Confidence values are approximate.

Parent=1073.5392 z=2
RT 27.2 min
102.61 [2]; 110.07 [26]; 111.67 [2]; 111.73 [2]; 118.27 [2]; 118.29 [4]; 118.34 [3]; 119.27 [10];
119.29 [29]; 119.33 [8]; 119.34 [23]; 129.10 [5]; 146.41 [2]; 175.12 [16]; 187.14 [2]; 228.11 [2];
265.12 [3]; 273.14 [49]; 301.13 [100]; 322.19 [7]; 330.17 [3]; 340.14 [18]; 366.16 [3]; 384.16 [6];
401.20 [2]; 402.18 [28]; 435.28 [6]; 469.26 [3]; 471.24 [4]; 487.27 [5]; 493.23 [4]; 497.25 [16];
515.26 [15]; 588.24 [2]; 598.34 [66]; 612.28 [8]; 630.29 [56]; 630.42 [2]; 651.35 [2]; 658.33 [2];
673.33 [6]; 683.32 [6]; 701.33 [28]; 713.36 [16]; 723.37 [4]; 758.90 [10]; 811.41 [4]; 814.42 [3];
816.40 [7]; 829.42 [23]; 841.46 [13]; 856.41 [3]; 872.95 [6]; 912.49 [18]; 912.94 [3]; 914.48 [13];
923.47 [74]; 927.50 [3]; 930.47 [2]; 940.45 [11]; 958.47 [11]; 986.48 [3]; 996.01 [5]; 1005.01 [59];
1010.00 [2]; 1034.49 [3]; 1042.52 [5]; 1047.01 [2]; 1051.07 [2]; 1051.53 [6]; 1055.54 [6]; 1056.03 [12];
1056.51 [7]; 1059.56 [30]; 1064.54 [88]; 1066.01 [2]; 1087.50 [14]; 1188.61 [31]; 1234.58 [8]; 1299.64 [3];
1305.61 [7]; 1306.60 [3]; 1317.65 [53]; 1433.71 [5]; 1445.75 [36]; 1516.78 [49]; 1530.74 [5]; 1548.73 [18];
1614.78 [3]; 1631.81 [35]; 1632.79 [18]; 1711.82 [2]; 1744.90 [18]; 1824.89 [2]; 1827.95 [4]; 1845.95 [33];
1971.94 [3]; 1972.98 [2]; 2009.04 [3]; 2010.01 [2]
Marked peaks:
301.13 → b(2)
1064.54 → precursor-H2O^2
923.47 → y(15)^2
598.34 → y(4)
1005.01 → y(16)^2
630.29 → b(5)
1317.65 → y(10)
1516.78 → y(12)
273.14 → a(2)
1445.75 → y(11)
1631.81 → y(13)
1845.95 → y(15)
1188.61 → y(9)
1059.56 → y(8)
402.18 → b(3)
701.33 → b(6)
110.07 → immonium H
829.42 → b(7)
1548.73 → b(13)
1744.90 → y(14)
912.49 → y(7)
713.36 → y(5)
497.25 → b(4)-H2O
175.12 → y(1)
515.26 → b(4)
1087.50 → b(9)
841.46 → y(6)
914.48 → y(15)-H2O^2
940.45 → b(8)-H2O
958.47 → b(8)
758.90 → y(12)^2
612.28 → b(5)-H2O
1234.58 → b(10)
1305.61 → b(11)
322.19 → y(2)
816.40 → y(13)^2
384.16 → b(3)-H2O
872.95 → y(14)^2
435.28 → y(3)
683.32 → b(6)-H2O
673.33 → a(6)
996.01 → y(16)-H2O^2
487.27 → a(4)
1530.74 → b(13)-H2O
1433.71 → b(12)
723.37 → y(11)^2
493.23 → internal-YTID
811.41 → b(7)-H2O
265.12 → internal-YT
330.17 → internal-TID
912.94 → b(15)^2
1299.64 → y(10)-H2O
1971.94 → b(16)
856.41 → b(14)^2
986.48 → b(16)^2
1614.78 → y(13)-NH3
1711.82 → b(14)
401.20 → internal-TIDA
1824.89 → b(15)
930.47 → a(8)
Proposed sequence: HYTIDAKEEFAKDYIFR (prob. 99%)
Elemental formula: C100H144N24O29 | Theoretical neutral mass: 2145.0531 Da | Mass error: +5.0 ppm | Explained intensity: 84% | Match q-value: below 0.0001 | Neutral mass: 2145.064 Da | Order not shown by the fragments: none

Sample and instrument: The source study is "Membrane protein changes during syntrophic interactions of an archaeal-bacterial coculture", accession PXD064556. Species in the dataset: Nitratidesulfovibrio vulgaris str. Hildenborough and Methanococcus maripaludis S2. Experimental condition: treatment: monoculture; material: whole cells; medium: CCMA medium, anaerobic, 37 °C; time: stationary phase. Protein cleavage by trypsin. Setup: Orbitrap Exploris 480, HCD.